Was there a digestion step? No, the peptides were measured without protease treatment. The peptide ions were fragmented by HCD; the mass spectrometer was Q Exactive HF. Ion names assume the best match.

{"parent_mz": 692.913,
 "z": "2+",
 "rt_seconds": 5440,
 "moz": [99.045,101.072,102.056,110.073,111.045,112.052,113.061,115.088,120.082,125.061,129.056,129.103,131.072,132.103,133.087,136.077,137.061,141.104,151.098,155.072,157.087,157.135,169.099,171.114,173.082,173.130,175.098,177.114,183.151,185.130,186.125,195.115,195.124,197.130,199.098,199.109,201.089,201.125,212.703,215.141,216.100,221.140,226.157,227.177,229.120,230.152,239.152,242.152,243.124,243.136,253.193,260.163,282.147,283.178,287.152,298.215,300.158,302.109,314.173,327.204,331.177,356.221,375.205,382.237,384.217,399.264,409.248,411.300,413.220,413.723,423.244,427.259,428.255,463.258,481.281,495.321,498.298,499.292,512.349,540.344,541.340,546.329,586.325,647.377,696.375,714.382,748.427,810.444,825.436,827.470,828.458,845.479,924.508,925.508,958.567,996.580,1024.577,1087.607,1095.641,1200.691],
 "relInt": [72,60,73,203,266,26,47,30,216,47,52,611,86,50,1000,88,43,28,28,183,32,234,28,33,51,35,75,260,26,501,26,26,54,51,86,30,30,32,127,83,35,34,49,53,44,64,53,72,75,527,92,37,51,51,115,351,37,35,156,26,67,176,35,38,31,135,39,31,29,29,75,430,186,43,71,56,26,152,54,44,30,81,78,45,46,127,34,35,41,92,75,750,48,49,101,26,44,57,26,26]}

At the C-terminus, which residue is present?
L/I, leucine or isoleucine.

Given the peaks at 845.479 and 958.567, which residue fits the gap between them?
The spacing of 113.088 matches leucine or isoleucine (L/I), whose residue mass is 113.084.

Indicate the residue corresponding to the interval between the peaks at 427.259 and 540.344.
The two peaks differ by 113.085; this matches leucine or isoleucine (L/I), residue mass 113.084.

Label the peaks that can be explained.
101.072,immonium Q
102.056,immonium E
132.103,y(1)
157.135,a(2)
185.130,b(2)
242.152,y(2)-H2O
243.136,y(2)-NH3
260.163,y(2)
282.147,internal-PTT-H2O
298.215,b(3)
300.158,internal-PTT
356.221,internal-LLE
399.264,a(4)
409.248,b(4)-H2O
423.244,y(8)^2
427.259,b(4)
428.255,internal-PTTK
499.292,internal-PTTKA
512.349,a(5)
540.344,b(5)
541.340,b(5)+i
546.329,y(5)
586.325,internal-PTTKAS
647.377,y(6)
748.427,y(7)
827.470,y(8)-H2O
828.458,y(8)-NH3
845.479,y(8)
958.567,y(9)
1087.607,y(10)
1200.691,y(11)

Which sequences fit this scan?
ALLELPTTKASQL
P(correct): 99%

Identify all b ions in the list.
b2, b3, b4 and b5.

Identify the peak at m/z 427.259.
m/z 427.259 is due to b(4), that is, the first 4 residues (ALLE), charge 1+.

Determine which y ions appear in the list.
y1, y2, y5, y6, y7, y8, y9, y10 and y11.

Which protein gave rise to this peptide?
Leucine-rich repeat and calponin homology domain-containing protein 2 (LRCH2, Q5VUJ6), residues 750 to 762.